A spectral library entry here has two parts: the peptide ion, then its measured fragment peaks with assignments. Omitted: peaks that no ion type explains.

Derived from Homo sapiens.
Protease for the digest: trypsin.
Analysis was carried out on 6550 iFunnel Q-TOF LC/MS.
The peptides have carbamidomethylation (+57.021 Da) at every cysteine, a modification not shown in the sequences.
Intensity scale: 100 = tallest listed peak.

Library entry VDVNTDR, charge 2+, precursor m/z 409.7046
mass:175.119; y:28; ion:y(1) | mass:215.102; y:70; ion:b(2) | mass:314.168; y:36; ion:b(3) | mass:391.192; y:57; ion:y(3) | mass:428.207; y:13; ion:b(4)
mass:505.236; y:78; ion:y(4) | mass:587.281; y:10; ion:y(5)-NH3 | mass:604.302; y:82; ion:y(5) | mass:719.327; y:100; ion:y(6)
Confidence: confident